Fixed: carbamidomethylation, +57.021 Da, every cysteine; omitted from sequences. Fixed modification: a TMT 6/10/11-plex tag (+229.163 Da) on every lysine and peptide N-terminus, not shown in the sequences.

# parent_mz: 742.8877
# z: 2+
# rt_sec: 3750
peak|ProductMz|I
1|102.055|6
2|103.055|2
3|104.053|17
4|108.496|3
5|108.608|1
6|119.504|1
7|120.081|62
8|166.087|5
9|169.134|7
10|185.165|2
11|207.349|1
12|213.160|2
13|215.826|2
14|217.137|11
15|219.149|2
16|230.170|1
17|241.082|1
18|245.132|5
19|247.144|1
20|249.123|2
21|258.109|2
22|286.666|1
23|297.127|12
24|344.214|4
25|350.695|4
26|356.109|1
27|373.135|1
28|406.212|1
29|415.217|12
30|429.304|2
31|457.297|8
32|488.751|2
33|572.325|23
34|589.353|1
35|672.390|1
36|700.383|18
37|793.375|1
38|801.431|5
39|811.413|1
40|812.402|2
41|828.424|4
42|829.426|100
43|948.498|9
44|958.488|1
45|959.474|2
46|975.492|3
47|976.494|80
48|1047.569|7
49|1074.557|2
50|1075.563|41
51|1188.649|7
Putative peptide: NIDQEFVLMF (prob. 99%)
PTMs: only the fixed ones | Elemental formula: C66[13C]4H106N13[15N]O19S | Mass error: +1.7 ppm | Explained intensity: 89% | Bonds covered: 9 of 9 | Protein: Ceruloplasmin (Cp, Q61147) | Organism: Mus musculus
Ions assigned:
166.087  y1
297.127  y2
344.214  b1
457.297  b2
572.325  b3
700.383  b4
829.426  b5
976.494  b6
1075.563  b7
1188.649  b8
811.413  b5-H2O
812.402  b5-NH3
958.488  b6-H2O
959.474  b6-NH3
429.304  a2
672.390  a4
801.431  a5
948.498  a6
1047.569  a7
185.165  internal VL-CO
213.160  internal VL
217.137  internal LM-CO
219.149  internal FV-CO
245.132  internal LM
247.144  internal FV
258.109  internal QE
373.135  internal DQE
102.055  imm. E
104.053  imm. M
120.081  imm. F
230.170  intact tag

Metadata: Species sampled: Mus musculus. Conditions of this sample: strain: NOD; fraction: HiRIEF fraction 01. The protease used was trypsin. Fragmentation was carried out by HCD, with Q Exactive HF as the instrument.